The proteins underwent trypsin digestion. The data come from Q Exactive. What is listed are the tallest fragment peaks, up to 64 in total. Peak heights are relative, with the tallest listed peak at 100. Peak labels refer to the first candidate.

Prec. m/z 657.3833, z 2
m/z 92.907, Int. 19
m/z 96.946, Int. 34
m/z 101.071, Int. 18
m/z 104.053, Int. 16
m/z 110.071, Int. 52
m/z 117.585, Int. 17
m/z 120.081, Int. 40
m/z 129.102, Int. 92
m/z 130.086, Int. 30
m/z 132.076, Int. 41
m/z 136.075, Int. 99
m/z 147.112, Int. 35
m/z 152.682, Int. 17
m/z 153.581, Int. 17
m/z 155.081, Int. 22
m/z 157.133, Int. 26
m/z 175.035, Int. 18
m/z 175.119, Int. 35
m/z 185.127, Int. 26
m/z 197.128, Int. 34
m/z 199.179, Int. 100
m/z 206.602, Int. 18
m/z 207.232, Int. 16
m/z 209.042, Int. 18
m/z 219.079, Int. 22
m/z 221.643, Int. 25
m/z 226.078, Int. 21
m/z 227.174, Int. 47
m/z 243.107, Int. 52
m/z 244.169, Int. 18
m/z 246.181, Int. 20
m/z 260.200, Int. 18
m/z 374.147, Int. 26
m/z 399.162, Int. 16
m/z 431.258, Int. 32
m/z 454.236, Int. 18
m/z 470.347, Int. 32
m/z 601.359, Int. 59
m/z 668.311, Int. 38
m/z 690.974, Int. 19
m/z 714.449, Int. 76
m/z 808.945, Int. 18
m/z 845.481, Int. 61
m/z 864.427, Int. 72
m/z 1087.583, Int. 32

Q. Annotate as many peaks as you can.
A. y1 +K = 147.112; y2 +V = 246.181; y4 +GQ = 431.258; y6 +GL = 601.359; y7 +I = 714.449; y8 +M = 845.481; y10 +NQ = 1087.583; b2 +IL = 227.174; y1-H2O = 129.102; y1-NH3 = 130.086; a2 = 199.179; int NQM = 374.147; imm Q = 101.071; imm M = 104.053

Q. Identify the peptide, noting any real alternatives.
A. {"ILNQMIGLGQVK": "high, 99%"}